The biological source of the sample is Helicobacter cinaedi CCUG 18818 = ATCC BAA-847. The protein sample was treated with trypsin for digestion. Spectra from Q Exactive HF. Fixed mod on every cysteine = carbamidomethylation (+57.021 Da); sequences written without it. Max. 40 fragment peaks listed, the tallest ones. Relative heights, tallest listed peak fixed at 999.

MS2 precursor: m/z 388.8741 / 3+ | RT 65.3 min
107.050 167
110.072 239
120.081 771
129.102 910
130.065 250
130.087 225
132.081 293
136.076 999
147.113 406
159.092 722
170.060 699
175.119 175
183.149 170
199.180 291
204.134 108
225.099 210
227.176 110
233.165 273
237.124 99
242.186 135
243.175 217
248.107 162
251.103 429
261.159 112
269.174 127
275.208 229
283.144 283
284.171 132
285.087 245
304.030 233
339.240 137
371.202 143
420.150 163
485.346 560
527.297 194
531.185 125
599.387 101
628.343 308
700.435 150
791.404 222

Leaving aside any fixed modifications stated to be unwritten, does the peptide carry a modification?
No modifications to list.

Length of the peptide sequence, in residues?
9 residues in total.

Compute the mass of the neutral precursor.
In daltons, 1163.600, from (m/z − 1.00728) × 3.

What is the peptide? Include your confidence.
#1 WDYTNPLKK [0.99]

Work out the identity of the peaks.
[(129.102, "y1-H2O"), (130.087, "y1-NH3"), (136.076, "immonium Y"), (147.113, "y1"), (159.092, "immonium W"), (243.175, "y4++"), (275.208, "y2"), (339.240, "internal PLK"), (485.346, "y4"), (599.387, "y5"), (700.435, "y6")]
Apparently also in the isolation window: ILFYTGVSHK (3+, m/z 388.89): b2 227.176, y2 284.171, y3 371.202, y5 527.297, y6 628.343, y7 791.404